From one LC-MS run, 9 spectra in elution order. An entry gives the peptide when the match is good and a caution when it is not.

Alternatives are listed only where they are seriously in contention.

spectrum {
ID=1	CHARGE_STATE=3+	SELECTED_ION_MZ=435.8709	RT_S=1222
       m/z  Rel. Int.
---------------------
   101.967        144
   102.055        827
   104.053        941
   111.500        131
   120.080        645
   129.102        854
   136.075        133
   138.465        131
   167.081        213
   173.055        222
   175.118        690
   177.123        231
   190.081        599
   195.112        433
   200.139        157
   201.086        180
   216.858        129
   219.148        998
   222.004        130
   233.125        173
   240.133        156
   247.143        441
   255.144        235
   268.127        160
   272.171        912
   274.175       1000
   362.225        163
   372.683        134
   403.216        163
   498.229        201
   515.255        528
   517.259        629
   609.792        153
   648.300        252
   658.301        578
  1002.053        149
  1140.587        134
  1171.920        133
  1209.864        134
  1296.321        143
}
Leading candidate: AKEEAEMNEPR at M+2, probability 99%
Explained peaks:
  102.055 immonium E
  104.053 immonium M
  175.118 y1
  200.139 b2
  255.144 y2-NH3
  272.171 y2
  498.229 y4-NH3
  515.255 y4
  658.301 b6

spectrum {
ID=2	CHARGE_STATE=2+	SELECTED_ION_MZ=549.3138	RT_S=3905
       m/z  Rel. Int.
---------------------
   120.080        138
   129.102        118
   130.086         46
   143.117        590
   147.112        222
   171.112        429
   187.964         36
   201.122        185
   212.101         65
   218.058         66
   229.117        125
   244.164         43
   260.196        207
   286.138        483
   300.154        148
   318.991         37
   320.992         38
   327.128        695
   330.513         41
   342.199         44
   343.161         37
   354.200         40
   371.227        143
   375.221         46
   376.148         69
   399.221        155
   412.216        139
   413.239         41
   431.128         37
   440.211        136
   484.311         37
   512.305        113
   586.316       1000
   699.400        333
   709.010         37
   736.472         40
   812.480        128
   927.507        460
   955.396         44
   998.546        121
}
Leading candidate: VADLLPNDIK, probability 99%
Explained peaks:
  129.102 y1-H2O
  130.086 y1-NH3
  143.117 a2
  147.112 y1
  171.112 b2
  201.122 int DL-CO
  212.101 int PN
  229.117 int DL
  260.196 y2
  286.138 b3
  300.154 int ADL
  327.128 int PND
  342.199 int DLL
  343.161 int NDI
  371.227 a4
  375.221 y3
  399.221 b4
  413.239 int ADLL
  440.211 int LPND
  484.311 a5
  512.305 b5
  586.316 y5
  699.400 y6
  812.480 y7
  927.507 y8
  998.546 y9

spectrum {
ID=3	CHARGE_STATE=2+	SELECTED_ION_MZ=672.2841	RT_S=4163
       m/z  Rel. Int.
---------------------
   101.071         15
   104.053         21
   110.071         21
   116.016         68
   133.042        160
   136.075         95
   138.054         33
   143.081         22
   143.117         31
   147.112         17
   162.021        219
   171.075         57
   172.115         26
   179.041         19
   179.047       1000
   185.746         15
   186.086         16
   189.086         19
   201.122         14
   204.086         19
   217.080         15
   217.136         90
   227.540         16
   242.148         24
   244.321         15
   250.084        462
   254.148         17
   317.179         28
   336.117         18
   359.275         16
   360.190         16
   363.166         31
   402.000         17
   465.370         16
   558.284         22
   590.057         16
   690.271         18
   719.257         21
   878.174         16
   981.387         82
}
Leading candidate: MLSENDYGAIAC[Carbamidomethyl], probability 70%
Explained peaks:
  104.053 immonium M
  133.042 immonium C(cam)
  136.075 immonium Y
  179.047 y1
  189.086 int SE-CO
  201.122 int LS
  217.080 int SE
  217.136 a2
  242.148 int GAI
  250.084 y2
  336.117 int DYG
  363.166 y3
  690.271 b6
  981.387 b9

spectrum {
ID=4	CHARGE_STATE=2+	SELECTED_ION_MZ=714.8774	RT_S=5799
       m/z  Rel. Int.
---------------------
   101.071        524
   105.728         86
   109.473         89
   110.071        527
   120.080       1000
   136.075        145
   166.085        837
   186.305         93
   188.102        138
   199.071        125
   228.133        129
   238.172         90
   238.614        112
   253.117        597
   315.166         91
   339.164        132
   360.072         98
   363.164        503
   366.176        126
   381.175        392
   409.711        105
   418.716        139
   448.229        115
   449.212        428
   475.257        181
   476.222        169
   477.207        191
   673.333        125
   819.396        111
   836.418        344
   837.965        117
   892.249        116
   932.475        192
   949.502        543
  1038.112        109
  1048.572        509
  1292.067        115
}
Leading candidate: QLDHLTQLVQSF, probability 90%
Explained peaks:
  101.071 a1
  110.071 immonium H
  120.080 immonium F
  166.085 y1
  228.133 int VQ
  253.117 y2
  315.166 int VQS
  339.164 b3-H2O
  363.164 y3-H2O
  366.176 int LDH
  381.175 y3
  409.711 b7-H2O^2+
  418.716 b7^2+
  475.257 b8^2+
  476.222 b4-H2O
  477.207 b4-NH3
  819.396 b7-NH3
  836.418 b7
  932.475 b8-NH3
  949.502 b8
  1048.572 b9

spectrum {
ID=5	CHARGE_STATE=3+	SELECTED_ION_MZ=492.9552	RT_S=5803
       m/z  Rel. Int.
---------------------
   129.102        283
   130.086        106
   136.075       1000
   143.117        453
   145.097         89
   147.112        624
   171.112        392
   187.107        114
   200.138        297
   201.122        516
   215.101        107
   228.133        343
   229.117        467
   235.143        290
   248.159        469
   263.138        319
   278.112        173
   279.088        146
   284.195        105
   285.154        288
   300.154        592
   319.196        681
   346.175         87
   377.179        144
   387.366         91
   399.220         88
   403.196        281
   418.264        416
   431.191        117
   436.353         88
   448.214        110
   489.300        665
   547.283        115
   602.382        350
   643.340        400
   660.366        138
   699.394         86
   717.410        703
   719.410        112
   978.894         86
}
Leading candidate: VYNLGLVDLAVATK at M+1, probability 99%
Explained peaks:
  129.102 y1-H2O
  130.086 y1-NH3
  136.075 immonium Y
  143.117 int LG-CO
  147.112 y1
  171.112 int LG
  187.107 int VD-CO
  200.138 int NL-CO
  201.122 y4-NH3^2+
  215.101 int VD
  228.133 int NL
  229.117 int DL
  235.143 a2
  248.159 y2
  263.138 b2
  278.112 int YN
  284.195 int LGL
  285.154 int NLG
  300.154 int DLA
  319.196 y3
  377.179 b3
  399.220 int VDLA
  418.264 y4
  448.214 int YNLG
  489.300 y5
  547.283 b5
  602.382 y6
  643.340 b6-NH3
  660.366 b6
  699.394 y7-H2O
  717.410 y7

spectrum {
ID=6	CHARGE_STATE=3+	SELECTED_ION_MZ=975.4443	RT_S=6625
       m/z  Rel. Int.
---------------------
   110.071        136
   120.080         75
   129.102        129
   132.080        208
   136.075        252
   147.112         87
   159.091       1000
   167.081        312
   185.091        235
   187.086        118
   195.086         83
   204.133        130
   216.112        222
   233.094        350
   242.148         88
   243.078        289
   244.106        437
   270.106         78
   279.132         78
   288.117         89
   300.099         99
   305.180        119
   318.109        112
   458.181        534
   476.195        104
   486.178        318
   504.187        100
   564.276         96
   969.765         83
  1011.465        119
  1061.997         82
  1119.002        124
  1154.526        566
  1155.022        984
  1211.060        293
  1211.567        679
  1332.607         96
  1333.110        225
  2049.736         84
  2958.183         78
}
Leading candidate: EMGWIADTYAQTVGHLENDASAC[Carbamidomethyl]VTGK, probability 90%
Explained peaks:
  110.071 immonium H
  129.102 y1-H2O
  136.075 immonium Y
  147.112 y1
  159.091 immonium W
  195.086 int GH
  204.133 y2
  216.112 int GW-CO
  233.094 a2
  243.078 b2-H2O
  244.106 int GW
  270.106 int ADT-H2O
  288.117 int ADT
  300.099 b3-H2O
  305.180 y3
  318.109 b3
  476.195 a4
  486.178 b4-H2O
  504.187 b4
  564.276 y5
  969.765 prec-NH3^3+
  1119.002 y21^2+
  1154.526 y22^2+
  1155.022 y22^2+ isotope
  1211.060 y23^2+
  1211.567 y23^2+ isotope
  1332.607 y25^2+
  1333.110 y25^2+ isotope

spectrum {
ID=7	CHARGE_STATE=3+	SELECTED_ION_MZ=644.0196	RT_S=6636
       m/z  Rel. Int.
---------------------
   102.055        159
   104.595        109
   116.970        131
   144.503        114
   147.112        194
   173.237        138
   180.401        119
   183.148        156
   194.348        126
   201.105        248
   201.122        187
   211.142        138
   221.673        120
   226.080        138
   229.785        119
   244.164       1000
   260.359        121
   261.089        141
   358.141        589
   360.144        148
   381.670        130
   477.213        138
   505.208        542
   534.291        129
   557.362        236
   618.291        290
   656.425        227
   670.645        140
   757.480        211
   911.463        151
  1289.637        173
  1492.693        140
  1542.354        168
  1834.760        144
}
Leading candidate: IPMEFPLTNETVLSIPK at M+1, probability 90%
Explained peaks:
  102.055 immonium E
  147.112 y1
  183.148 a2
  211.142 b2
  244.164 y2
  358.141 int PME
  505.208 int PMEF
  557.362 y5
  618.291 b5
  656.425 y6
  757.480 y7
  911.463 b8-H2O

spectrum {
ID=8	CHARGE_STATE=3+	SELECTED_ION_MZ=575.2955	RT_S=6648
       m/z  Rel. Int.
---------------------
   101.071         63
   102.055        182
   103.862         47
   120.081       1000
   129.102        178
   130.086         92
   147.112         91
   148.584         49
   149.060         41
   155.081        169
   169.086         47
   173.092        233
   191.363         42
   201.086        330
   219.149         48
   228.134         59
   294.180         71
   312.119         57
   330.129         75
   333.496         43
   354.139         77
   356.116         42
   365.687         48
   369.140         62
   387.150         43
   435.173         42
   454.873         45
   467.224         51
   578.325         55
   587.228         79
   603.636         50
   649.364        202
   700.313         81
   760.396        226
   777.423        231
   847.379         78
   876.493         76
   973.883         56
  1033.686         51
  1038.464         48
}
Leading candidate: AEEAADLFVQAGNLFK at M+1, probability 99%
Explained peaks:
  101.071 immonium Q
  102.055 immonium E
  120.081 immonium F
  129.102 y1-H2O
  130.086 y1-NH3
  147.112 y1
  173.092 a2
  201.086 b2
  228.134 int VQ
  294.180 y2
  312.119 b3-H2O
  330.129 b3
  387.150 int EAAD
  578.325 y5
  587.228 b6
  649.364 y6
  700.313 b7
  760.396 y7-NH3
  777.423 y7
  847.379 b8
  876.493 y8

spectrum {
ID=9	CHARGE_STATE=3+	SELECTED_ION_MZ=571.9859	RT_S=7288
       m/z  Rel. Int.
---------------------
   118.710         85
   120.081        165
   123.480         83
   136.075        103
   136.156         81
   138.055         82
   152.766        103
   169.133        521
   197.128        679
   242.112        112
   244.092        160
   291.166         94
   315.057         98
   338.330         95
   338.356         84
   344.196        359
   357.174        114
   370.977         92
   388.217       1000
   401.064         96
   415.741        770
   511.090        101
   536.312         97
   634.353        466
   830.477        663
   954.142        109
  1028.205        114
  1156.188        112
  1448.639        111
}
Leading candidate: ENLLSDIVPVFVPGSK, probability 90%
Explained peaks:
  120.081 immonium F
  169.133 int VP-CO
  197.128 int VP
  242.112 int PGS
  244.092 b2
  291.166 y3
  344.196 int PVF
  357.174 b3
  388.217 y4
  415.741 y8^2+
  634.353 y6
  830.477 y8

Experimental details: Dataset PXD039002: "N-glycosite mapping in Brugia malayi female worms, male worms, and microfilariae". The sample is from Brugia malayi. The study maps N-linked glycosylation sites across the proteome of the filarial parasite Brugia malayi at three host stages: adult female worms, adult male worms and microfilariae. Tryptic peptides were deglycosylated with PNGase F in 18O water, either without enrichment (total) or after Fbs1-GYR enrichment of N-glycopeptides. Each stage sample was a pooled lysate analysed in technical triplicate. Conditions of this sample: material: whole worms; time: adult female; treatment: PNGase F deglycosylation in 18O water; extract: total tryptic peptides (no enrichment). Protease used: trypsin. Tandem mass spectra were obtained on Q Exactive by means of HCD fragmentation.